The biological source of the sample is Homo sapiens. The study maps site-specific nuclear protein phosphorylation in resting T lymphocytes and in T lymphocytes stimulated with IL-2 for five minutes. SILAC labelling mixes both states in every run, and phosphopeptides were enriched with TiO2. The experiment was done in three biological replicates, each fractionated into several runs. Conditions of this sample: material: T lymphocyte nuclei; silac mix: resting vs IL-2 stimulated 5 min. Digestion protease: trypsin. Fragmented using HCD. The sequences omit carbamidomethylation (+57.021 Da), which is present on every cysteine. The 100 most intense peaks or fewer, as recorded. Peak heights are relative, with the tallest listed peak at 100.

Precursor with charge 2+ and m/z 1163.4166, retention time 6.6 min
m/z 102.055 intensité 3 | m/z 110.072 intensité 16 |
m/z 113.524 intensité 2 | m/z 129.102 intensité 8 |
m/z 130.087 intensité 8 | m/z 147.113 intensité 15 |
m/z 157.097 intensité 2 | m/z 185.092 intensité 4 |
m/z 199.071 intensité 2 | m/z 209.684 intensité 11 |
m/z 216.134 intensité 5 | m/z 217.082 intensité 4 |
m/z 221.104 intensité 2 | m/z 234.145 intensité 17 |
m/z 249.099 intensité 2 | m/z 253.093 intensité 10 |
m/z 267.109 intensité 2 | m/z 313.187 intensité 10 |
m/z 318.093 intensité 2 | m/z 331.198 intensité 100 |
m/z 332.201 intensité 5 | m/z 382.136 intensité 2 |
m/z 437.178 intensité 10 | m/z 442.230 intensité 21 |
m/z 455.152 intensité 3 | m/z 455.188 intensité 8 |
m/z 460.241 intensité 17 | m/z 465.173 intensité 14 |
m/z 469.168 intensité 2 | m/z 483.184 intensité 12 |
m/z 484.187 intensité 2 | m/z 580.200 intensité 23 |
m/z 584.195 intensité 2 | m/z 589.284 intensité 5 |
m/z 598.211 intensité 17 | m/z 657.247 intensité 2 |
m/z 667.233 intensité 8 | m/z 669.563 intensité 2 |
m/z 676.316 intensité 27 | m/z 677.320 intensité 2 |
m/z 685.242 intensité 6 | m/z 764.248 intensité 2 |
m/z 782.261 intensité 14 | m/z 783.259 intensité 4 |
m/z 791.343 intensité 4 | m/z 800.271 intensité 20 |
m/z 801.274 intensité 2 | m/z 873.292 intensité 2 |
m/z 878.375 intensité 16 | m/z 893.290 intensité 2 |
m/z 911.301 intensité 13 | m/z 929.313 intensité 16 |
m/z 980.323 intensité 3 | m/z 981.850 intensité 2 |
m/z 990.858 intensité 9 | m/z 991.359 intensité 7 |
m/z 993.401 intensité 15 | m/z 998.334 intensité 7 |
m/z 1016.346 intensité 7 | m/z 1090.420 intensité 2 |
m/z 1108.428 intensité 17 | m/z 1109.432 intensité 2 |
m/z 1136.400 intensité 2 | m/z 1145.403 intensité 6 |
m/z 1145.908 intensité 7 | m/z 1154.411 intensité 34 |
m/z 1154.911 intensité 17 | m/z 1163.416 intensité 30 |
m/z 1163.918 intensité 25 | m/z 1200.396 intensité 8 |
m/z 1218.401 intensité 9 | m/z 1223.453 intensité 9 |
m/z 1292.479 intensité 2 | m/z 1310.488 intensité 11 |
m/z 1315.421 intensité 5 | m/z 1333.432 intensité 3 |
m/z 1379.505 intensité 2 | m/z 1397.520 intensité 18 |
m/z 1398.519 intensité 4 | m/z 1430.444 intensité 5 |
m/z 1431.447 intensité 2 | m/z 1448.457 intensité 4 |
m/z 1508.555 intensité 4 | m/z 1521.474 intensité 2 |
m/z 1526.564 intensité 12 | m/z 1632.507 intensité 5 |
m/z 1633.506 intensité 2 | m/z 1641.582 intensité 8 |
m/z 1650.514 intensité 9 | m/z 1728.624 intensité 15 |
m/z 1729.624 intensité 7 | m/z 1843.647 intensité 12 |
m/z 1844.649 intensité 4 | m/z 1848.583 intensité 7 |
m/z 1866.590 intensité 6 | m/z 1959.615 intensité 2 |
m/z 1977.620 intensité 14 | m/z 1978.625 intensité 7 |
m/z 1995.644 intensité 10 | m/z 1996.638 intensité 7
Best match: ESEHDSDESSDDDSDSEEPSK
ID confidence: 0.99
Mods: none
Molecular formula: C87H128N24O51
Error: +1.1 ppm
Explained intensity: 93%
Bond coverage: 19 of 20
Protein: Receptor-type tyrosine-protein phosphatase C (PTPRC, P08575)
Residues: 996-1016
Organism: Homo sapiens
Observed mass: 2324.819 Da
Order taken from the database: E1-S2
Annotation: 102.055 [a(1)+], 110.072 [Imm-H], 129.102 [y(1)-H2O+], 130.087 [y(1)-NH3+], 147.113 [y(1)+], 157.097 [int PS-CO], 185.092 [int PS], 199.071 [b(2)-H2O+], 216.134 [y(2)-H2O+], 217.082 [b(2)+], 234.145 [y(2)+], 249.099 [int EH-H2O], 253.093 [int HD], 267.109 [int EH], 313.187 [y(3)-H2O+], 318.093 [int DSD], 331.198 [y(3)+], 332.201 [y(3)+ isotope], 382.136 [int EHD], 442.230 [y(4)-H2O+], 455.152 [int HDSD], 455.188 [a(4)+], 460.241 [y(4)+], 465.173 [b(4)-H2O+], 469.168 [int SEHD], 483.184 [b(4)+], 484.187 [b(4)+ isotope], 580.200 [b(5)-H2O+], 589.284 [y(5)+], 598.211 [b(5)+], 657.247 [a(6)+], 667.233 [b(6)-H2O+], 676.316 [y(6)+], 677.320 [y(6)+ isotope], 685.242 [b(6)+], 782.261 [b(7)-H2O+], 783.259 [b(7)-H2O+ isotope], 791.343 [y(7)+], 800.271 [b(7)+], 801.274 [b(7)+ isotope], 878.375 [y(8)+], 911.301 [b(8)-H2O+], 929.313 [b(8)+], 981.850 [y(18)-H2O++], 990.858 [y(18)++], 991.359 [y(18)++ isotope], 993.401 [y(9)+], 1016.346 [b(9)+], 1090.420 [y(10)-H2O+], 1108.428 [y(10)+], 1109.432 [y(10)+ isotope], 1154.411 [p-H2O++], 1154.911 [p-H2O++ isotope], 1163.416 [p++], 1163.918 [p++ isotope], 1200.396 [b(11)-H2O+], 1218.401 [b(11)+], 1223.453 [y(11)+], 1292.479 [y(12)-H2O+], 1310.488 [y(12)+], 1315.421 [b(12)-H2O+], 1333.432 [b(12)+], 1379.505 [y(13)-H2O+], 1397.520 [y(13)+], 1398.519 [y(13)+ isotope], 1430.444 [b(13)-H2O+], 1431.447 [b(13)-H2O+ isotope], 1448.457 [b(13)+], 1508.555 [y(14)-H2O+], 1526.564 [y(14)+], 1632.507 [b(15)-H2O+], 1633.506 [b(15)-H2O+ isotope], 1641.582 [y(15)+], 1650.514 [b(15)+], 1728.624 [y(16)+], 1729.624 [y(16)+ isotope], 1843.647 [y(17)+], 1844.649 [y(17)+ isotope], 1848.583 [b(17)-H2O+], 1866.590 [b(17)+], 1977.620 [b(18)-H2O+], 1978.625 [b(18)-H2O+ isotope], 1995.644 [b(18)+], 1996.638 [b(18)+ isotope]